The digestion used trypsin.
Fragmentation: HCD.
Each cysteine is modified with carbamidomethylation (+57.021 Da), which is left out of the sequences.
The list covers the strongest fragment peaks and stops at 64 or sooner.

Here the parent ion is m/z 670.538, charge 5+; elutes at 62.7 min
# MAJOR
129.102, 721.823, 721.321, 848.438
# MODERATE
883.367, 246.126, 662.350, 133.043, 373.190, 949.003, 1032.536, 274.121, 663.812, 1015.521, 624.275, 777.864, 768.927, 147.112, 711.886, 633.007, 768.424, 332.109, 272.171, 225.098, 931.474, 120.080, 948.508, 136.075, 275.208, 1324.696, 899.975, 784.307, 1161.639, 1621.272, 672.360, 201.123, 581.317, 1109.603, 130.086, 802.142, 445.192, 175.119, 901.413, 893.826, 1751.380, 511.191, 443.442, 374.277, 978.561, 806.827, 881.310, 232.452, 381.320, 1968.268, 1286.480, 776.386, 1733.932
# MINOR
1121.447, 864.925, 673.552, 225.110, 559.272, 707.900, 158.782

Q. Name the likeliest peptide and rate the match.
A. HSDGNLCVKVTDDLVCLVYKTDQAQDVKK (99%)

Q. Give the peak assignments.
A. 147.112 is y1; 275.208 is y2; 374.277 is y3; 931.474 is y8; 1032.536 is y9; 662.350 is y11^2; 711.886 is y12^2; 768.424 is y13^2; 848.438 is y14^2; 225.098 is b2; 511.191 is b5; 624.275 is b6; 784.307 is b7; 883.367 is b8; 663.812 is b12^2; 721.321 is b13^2; 777.864 is b14^2; 129.102 is y1-H2O; 130.086 is y1-NH3; 1015.521 is y9-NH3; 332.109 is internal TDD; 373.190 is internal LCV; 445.192 is internal TDDL; 133.043 is immonium C(cam); 136.075 is immonium Y; 721.823 is b13^2 iso1; 768.927 is y13^2 iso1

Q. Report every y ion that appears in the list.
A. y1, y2, y3, y8, y9, y11, y12, y13 and y14.

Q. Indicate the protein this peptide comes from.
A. Signal recognition particle 9 kDa protein (SRP9, P49458), residues 33 to 61.

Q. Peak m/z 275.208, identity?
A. m/z 275.208 is labelled y2, which refers to the last 2 residues (KK), charge 1+.

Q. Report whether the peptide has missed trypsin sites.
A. 3 missed: after K9, K20 and K28.